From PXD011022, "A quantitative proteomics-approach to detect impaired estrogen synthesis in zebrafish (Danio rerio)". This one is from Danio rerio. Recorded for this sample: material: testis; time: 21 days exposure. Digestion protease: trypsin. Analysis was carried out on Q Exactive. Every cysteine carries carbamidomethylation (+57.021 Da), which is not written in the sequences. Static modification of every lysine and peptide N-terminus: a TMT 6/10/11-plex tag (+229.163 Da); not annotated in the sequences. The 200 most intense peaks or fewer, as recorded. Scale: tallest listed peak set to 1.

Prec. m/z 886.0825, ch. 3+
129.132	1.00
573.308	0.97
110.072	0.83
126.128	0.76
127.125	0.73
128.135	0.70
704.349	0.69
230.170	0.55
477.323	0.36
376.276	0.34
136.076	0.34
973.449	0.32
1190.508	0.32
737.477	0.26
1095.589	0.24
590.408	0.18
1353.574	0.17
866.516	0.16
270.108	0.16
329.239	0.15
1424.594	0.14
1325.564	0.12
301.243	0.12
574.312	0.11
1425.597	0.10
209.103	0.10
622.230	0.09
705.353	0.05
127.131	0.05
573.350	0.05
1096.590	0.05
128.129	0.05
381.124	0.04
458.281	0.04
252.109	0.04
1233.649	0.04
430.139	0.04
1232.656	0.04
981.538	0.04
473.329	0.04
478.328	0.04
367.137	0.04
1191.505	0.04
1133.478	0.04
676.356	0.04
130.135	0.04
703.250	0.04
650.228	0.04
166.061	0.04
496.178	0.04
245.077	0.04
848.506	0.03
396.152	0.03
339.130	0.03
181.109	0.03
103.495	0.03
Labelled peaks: 376.276 [y1 +K]; 477.323 [y2 +T]; 590.408 [y3 +I]; 737.477 [y4 +F]; 866.516 [y5 +E]; 981.538 [y6 +D]; 1095.589 [y7 +N]; 1232.656 [y8 +H]; 329.239 [b1 +V]; 458.281 [b2 +E]; 573.308 [b3 +D]; 704.349 [b4 +M]; 973.449 [b7 +PGD]; 1133.478 [b8 +C]; 1190.508 [b9 +G]; 1353.574 [b10 +Y]; 1424.594 [b11 +A]; 848.506 [y5-H2O]; 301.243 [a1]; 676.356 [a4]; 1325.564 [a10]; 181.109 [internal-AH-CO]; 209.103 [internal-AH]; 245.077 [internal-ED]; 252.109 [internal-HN]; 270.108 [internal-PGD]; 367.137 [internal-HND]; 381.124 [internal-CGY]; 430.139 [internal-PGDC]; 496.178 [internal-HNDE]; 650.228 [internal-PGDCGY]; 110.072 [H immonium]; 136.076 [Y immonium]; 230.170 [cleaved tag]; 126.128 [tag reporter]; 127.125 [tag reporter]; 127.131 [tag reporter]; 128.129 [tag reporter]; 128.135 [tag reporter]; 129.132 [tag reporter]; 130.135 [tag reporter]; 478.328 [y2 iso1]; 574.312 [b3 iso1]; 705.353 [b4 iso1]; 1096.590 [y7 iso1]; 1191.505 [b9 iso1]; 1233.649 [y8 iso1]; 1425.597 [b11 iso1]
Candidates:
1. VEDMPGDCGYAHNDEFITK - 99%
Error: -3.5 ppm | Matched intensity: 97% | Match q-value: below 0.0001 | Protein match: F-box only protein 2 (fbxo2, B0BLX4) | Location: 30-48 | Order not shown by the fragments: P5-D7